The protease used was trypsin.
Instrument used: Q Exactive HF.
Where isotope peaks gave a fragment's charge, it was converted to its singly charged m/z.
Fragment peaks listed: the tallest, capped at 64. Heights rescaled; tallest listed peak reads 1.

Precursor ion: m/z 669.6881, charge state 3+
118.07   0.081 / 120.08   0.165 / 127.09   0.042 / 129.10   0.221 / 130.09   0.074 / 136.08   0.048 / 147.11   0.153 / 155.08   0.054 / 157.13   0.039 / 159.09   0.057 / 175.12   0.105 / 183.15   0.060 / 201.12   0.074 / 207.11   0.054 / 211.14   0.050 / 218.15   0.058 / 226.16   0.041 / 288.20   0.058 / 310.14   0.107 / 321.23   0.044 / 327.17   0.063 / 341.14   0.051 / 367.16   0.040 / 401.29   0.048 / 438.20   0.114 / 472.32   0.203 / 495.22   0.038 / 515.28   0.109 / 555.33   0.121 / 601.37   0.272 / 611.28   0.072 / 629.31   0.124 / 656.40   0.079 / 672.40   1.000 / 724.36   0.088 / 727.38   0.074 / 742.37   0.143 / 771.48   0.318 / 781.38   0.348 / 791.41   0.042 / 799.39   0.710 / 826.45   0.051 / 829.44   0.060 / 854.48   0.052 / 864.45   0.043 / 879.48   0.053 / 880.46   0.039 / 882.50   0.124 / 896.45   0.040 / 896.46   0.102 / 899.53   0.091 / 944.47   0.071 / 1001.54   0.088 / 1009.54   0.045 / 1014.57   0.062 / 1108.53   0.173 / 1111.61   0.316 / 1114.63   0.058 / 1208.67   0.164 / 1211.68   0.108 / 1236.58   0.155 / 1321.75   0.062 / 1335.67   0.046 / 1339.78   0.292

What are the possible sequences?
EDIRDLGPPDQVAEALIR - very high

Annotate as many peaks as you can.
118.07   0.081 n/a / 120.08   0.165 n/a / 127.09   0.042 int. GP-CO / 129.10   0.221 n/a / 130.09   0.074 n/a / 136.08   0.048 n/a / 147.11   0.153 n/a / 155.08   0.054 int. GP / 157.13   0.039 n/a / 159.09   0.057 n/a / 175.12   0.105 y1 / 183.15   0.060 n/a / 201.12   0.074 n/a / 207.11   0.054 n/a / 211.14   0.050 n/a / 218.15   0.058 n/a / 226.16   0.041 n/a / 288.20   0.058 y2 / 310.14   0.107 int. PPD / 321.23   0.044 n/a / 327.17   0.063 n/a / 341.14   0.051 int. PDQ / 367.16   0.040 int. GPPD / 401.29   0.048 y3 / 438.20   0.114 int. PPDQ / 472.32   0.203 y4 / 495.22   0.038 n/a / 515.28   0.109 n/a / 555.33   0.121 n/a / 601.37   0.272 y5 / 611.28   0.072 b5-H2O / 629.31   0.124 n/a / 656.40   0.079 n/a / 672.40   1.000 y6 / 724.36   0.088 b6-H2O / 727.38   0.074 n/a / 742.37   0.143 b6 / 771.48   0.318 y7 / 781.38   0.348 b7-H2O / 791.41   0.042 n/a / 799.39   0.710 b7 / 826.45   0.051 n/a / 829.44   0.060 n/a / 854.48   0.052 n/a / 864.45   0.043 n/a / 879.48   0.053 n/a / 880.46   0.039 n/a / 882.50   0.124 y8-NH3 / 896.45   0.040 b8 / 896.46   0.102 n/a / 899.53   0.091 y8 / 944.47   0.071 n/a / 1001.54   0.088 n/a / 1009.54   0.045 n/a / 1014.57   0.062 y9 / 1108.53   0.173 b10 / 1111.61   0.316 y10 / 1114.63   0.058 n/a / 1208.67   0.164 y11 / 1211.68   0.108 n/a / 1236.58   0.155 b11 / 1321.75   0.062 n/a / 1335.67   0.046 n/a / 1339.78   0.292 n/a

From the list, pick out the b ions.
b6, b7, b8, b10 and b11.

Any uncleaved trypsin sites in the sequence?
1 altogether: after R4.